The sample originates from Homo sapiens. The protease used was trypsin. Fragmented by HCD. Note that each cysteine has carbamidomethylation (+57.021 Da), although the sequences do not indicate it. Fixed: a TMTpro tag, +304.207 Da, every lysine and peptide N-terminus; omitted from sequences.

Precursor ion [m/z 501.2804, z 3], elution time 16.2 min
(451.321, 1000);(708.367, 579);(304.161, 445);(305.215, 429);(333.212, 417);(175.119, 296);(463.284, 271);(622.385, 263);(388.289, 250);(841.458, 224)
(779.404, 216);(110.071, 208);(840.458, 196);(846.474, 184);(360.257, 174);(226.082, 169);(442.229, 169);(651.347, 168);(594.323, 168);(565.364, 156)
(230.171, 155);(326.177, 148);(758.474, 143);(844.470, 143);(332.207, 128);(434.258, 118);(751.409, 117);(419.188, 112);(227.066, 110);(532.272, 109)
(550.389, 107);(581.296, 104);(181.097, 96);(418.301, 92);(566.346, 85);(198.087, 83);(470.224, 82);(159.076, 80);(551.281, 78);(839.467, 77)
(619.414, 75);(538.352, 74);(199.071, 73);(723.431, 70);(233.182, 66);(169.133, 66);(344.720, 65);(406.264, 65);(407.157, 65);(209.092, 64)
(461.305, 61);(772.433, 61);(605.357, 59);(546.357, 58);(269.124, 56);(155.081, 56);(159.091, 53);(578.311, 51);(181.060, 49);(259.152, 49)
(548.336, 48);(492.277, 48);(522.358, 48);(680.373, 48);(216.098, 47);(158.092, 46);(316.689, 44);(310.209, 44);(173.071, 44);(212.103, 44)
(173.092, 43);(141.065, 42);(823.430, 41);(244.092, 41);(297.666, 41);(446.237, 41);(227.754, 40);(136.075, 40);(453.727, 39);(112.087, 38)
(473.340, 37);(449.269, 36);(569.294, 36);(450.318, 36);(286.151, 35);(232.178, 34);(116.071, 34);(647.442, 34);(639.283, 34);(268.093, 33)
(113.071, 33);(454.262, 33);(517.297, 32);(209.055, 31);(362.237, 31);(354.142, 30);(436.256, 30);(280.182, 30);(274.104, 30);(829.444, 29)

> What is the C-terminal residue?
Residue: lysine (K).

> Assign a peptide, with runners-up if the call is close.
TGMGGATGNK, 99%

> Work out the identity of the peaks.
451.32 [y1]; 565.36 [y2]; 622.39 [y3]; 723.43 [y4]; 406.26 [b1]; 463.28 [b2]; 594.32 [b3]; 651.35 [b4]; 708.37 [b5]; 779.40 [b6]; 548.34 [y2-17]; 605.36 [y3-17]; 680.37 [a5]; 751.41 [a6]; 305.22 [tag ion]

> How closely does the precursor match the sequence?
From the calculated m/z, 501.2811, an error of -1.5 ppm follows.